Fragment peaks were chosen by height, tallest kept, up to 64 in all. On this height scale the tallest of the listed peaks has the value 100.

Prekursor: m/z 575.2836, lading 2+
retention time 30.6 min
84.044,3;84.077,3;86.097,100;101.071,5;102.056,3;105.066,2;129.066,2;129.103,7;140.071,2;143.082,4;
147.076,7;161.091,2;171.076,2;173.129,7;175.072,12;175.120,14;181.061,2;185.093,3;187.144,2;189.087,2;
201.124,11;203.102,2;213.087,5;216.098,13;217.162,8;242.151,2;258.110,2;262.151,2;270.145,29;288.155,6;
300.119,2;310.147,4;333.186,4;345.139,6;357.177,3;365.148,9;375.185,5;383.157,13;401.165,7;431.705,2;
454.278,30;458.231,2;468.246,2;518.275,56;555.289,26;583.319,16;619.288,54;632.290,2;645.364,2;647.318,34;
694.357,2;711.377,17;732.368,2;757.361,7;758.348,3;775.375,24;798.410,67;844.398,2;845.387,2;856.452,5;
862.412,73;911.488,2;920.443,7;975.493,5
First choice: SSISQEPVM[Oxidation]R - 99%
Molecular formula: C46H80N14O18S
Monoisotopic mass: 1148.5496 Da
Precursor error: +2.7 ppm
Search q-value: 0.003
Taxon: Homo sapiens
Observed mass: 1148.553 Da
Order not shown by the fragments: P7-M9
Peak labels:
y1	175.120
y4	518.275
y5	647.318
y6	775.375
y7	862.412
y7^2+	431.705
y8	975.493
b2	175.072
b3	288.155
b4	375.185
b6	632.290
y4-CH4SO	454.278
y5-CH4SO	583.319
y6-CH4SO	711.377
y6-H2O	757.361
y6-NH3	758.348
y7-CH4SO	798.410
y7-H2O	844.398
y7-NH3	845.387
y8-CH4SO	911.488
b3-H2O	270.145
b4-H2O	357.177
a2	147.076
int. SI-CO	173.129
int. SI	201.124
int. SQ	216.098
int. QE	258.110
int. SQE	345.139
E-H2O immonium	84.044
L/I immonium	86.097
Q immonium	101.071
E immonium	102.056

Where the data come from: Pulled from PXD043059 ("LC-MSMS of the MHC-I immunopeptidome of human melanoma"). The sample is from Homo sapiens. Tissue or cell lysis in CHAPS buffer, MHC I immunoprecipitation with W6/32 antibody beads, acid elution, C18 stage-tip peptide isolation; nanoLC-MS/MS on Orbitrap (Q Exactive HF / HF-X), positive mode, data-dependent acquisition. Sample details: extract: MHC class I immunoprecipitated peptides. Data were acquired on peptides that had not been treated with a protease.